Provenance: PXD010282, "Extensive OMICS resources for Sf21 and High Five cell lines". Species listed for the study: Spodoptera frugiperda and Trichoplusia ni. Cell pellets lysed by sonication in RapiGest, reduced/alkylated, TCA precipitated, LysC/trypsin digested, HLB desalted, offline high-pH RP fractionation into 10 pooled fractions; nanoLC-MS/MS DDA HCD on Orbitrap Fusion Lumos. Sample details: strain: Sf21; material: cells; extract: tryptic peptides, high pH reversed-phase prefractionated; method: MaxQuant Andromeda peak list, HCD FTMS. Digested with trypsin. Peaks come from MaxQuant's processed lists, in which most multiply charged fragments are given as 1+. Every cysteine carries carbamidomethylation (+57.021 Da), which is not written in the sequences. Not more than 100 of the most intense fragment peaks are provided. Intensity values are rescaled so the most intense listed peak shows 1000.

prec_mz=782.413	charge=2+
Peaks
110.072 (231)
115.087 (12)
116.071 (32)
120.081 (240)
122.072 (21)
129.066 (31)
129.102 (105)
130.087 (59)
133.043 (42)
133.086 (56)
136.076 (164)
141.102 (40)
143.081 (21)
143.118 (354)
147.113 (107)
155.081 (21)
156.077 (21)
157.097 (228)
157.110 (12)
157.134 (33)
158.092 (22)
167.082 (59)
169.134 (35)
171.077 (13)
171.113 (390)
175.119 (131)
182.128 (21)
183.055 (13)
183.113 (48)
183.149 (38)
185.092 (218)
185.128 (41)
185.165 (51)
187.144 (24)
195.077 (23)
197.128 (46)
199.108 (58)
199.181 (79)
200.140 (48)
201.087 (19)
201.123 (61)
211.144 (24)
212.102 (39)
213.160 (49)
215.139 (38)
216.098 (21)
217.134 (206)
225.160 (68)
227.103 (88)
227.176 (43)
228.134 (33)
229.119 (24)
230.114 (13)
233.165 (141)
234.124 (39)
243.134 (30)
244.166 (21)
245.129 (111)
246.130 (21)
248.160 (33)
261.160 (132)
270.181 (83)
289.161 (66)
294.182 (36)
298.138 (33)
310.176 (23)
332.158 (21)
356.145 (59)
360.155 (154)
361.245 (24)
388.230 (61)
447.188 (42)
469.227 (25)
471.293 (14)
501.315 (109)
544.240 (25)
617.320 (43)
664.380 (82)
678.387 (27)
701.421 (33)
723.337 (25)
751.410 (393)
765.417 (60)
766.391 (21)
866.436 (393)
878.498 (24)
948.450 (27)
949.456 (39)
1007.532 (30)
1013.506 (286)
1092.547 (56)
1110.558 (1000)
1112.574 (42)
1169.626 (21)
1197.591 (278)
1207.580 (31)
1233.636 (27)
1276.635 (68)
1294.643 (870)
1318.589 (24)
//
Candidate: GIVPSPFDSYLVNR (confidence 0.99)
Formula: C72H110N18O21 | Calculated mass: 1562.8093 Da | Share of listed intensity explained: 69% | Backbone bonds with an ion: 12 of 13 | Organism: Spodoptera frugiperda | Specificity: one end was not made by the enzyme | Order not shown by the fragments: G1-I2
Fragment assignments:
* 175.119 = y1
* 289.161 = y2
* 388.230 = y3
* 501.315 = y4
* 664.380 = y5
* 751.410 = y6
* 866.436 = y7
* 1013.506 = y8
* 1110.558 = y9
* 1197.591 = y10
* 1294.643 = y11
* 171.113 = b2
* 270.181 = b3
* 157.110 = y1-H2O
* 158.092 = y1-NH3
* 1092.547 = y9-H2O
* 1276.635 = y11-H2O
* 143.118 = a2
* 157.097 = internal PS-CO
* 167.082 = internal PS-H2O
* 169.134 = internal VP-CO
* 185.092 = internal PS
* 185.165 = internal IV-CO
* 197.128 = internal VP
* 213.160 = internal IV
* 217.134 = internal PF-CO
* 245.129 = internal PF
* 332.158 = internal SPF
* 360.155 = internal PFD
* 447.188 = internal SPFD
* 544.240 = internal PSPFD
* 723.337 = internal PFDSYL
* 120.081 = imm(F)
* 136.076 = imm(Y)